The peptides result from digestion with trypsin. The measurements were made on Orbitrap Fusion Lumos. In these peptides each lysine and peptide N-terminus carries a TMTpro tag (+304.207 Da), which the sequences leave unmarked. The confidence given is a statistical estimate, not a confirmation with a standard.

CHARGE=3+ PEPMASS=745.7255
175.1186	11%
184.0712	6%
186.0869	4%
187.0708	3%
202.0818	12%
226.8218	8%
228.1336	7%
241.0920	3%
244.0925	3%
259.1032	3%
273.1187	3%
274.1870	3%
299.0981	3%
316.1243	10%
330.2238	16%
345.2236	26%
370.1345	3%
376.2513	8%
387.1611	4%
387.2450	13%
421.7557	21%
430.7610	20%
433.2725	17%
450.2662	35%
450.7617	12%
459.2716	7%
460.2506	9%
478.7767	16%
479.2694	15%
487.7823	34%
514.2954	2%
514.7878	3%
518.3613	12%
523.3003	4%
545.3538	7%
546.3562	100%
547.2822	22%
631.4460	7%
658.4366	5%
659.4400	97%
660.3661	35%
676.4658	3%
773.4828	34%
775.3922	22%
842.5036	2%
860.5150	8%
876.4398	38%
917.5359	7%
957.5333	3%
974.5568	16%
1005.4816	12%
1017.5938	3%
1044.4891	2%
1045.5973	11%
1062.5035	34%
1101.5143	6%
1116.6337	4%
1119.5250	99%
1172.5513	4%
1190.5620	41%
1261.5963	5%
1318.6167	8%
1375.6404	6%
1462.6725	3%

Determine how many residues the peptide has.
Its length is 21 residues.

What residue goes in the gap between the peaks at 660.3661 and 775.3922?
The gap comes to 115.0261. The residue that fits is aspartate (D), residue mass 115.0269.

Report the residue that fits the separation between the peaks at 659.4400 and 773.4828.
Subtraction gives 114.0428, which matches the residue mass of asparagine (N) (114.0429).

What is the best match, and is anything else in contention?
AGLINSGGAAGGETDLSDAVR, 99%

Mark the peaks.
y1 175.12
y2 274.19
y3 345.22
y4 460.25
y5 547.28
y6 660.37
y7 775.39
y8 876.44
y9 1005.48
y10 1062.50
y11 1119.53
y12 1190.56
y13 1261.60
y14 1318.62
y15 1375.64
y16 1462.67
b1 376.25
b2 433.27
b3 546.36
b4 659.44
b5 773.48
b6 860.52
b7 917.54
b8 974.56
b9 1045.60
b10 1116.63
y10-H2O 1044.49
y11-H2O 1101.51
y12-H2O 1172.55
b6-H2O 842.50
b8-NH3 957.53
a3 518.36
a4 631.45
a9 1017.59
int(NS-H2O) 184.07
int(GGA) 186.09
int(GE) 187.07
int(NS) 202.08
int(IN) 228.13
int(NSG-H2O) 241.09
int(GGE) 244.09
int(NSG) 259.10
int(SGGA) 273.12
int(NSGG) 316.12

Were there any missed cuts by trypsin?
Zero.

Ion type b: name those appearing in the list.
b1, b2, b3, b4, b5, b6, b7, b8, b9 and b10.

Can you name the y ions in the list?
y1, y2, y3, y4, y5, y6, y7, y8, y9, y10, y11, y12, y13, y14, y15 and y16.